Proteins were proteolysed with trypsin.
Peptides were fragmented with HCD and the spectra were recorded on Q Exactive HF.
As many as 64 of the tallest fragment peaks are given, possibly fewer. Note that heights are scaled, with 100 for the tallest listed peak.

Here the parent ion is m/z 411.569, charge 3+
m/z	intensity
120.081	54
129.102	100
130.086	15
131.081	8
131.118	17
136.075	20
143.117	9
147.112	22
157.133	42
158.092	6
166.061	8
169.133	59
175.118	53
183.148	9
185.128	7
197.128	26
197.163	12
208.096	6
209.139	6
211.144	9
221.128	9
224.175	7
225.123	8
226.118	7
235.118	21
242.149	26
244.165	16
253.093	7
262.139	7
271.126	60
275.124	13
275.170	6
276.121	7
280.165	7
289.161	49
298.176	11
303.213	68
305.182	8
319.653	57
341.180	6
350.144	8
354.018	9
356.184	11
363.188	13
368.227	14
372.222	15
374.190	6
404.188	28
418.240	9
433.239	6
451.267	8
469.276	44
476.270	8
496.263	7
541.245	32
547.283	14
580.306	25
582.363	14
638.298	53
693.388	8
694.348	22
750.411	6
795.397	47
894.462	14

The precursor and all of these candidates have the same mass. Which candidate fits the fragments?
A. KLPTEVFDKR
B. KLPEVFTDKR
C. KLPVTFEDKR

Best fit: C
The counts of b and y ions that match are 5 for A, 5 for B and 8 for C.

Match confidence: 99%
Matched peaks:
175.118: y1
303.213: y2
418.240: y3
547.283: y4
694.348: y5
795.397: y6
894.462: y7
496.263: y8++
158.092: y1-NH3
224.175: b2-H2O
211.144: b4-NH3++
280.165: int PVT-H2O
298.176: int PVT
120.081: F immonium
Probable second peptide in the scan: LQLPPGAK (2+, m/z 412.25): y1 147.112, b2 242.149, y3 275.170, y4 372.222, y5 469.276, y6 582.363